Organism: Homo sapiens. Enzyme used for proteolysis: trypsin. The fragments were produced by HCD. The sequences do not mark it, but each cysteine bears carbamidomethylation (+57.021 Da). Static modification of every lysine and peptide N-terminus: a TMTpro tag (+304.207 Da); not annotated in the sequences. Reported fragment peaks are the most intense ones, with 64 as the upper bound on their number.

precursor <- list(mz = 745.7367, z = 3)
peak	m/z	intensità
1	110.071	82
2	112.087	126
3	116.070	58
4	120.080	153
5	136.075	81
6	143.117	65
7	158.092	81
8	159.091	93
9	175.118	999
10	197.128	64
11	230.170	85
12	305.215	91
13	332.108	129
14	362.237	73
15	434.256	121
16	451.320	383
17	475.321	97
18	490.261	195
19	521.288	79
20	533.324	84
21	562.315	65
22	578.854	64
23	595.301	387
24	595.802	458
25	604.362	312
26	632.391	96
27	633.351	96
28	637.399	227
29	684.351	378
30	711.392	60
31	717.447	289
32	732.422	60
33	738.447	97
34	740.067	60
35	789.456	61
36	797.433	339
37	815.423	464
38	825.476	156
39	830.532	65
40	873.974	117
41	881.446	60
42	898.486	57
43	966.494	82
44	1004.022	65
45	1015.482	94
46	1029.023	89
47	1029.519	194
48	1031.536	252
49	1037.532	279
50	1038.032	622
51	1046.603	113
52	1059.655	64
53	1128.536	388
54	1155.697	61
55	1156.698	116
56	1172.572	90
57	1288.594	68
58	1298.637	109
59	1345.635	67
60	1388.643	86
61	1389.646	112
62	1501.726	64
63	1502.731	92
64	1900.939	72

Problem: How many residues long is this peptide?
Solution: Its length is 17 residues.

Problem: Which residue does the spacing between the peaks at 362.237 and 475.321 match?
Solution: Here the gap is 113.084, a match for leucine or isoleucine (L/I) with its residue mass of 113.084.

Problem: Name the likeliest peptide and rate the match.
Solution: GIEILTDMSRPVELSDR
Confidence: high

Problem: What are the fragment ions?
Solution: immonium R-NH3 (112.09), y1-NH3 (158.09), y1 (175.12), whole tag (305.22), b1 (362.24), b2 (475.32), y4 (490.26), y10++ (595.30), y10++ isotope (595.80), b3 (604.36), b4 (717.45), parent-NH3+++ (740.07), y7 (815.42), b5 (830.53), b7 (1046.60), y10-NH3 (1172.57), y12-NH3 (1388.64), y12-NH3 isotope (1389.65), y13-NH3 (1501.73), y13-NH3 isotope (1502.73)

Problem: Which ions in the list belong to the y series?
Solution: y1, y4, y7 and y10.

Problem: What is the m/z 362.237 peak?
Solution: m/z 362.237 corresponds to b1, i.e. the first residue (G), charge 1+.

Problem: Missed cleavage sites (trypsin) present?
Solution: No, none.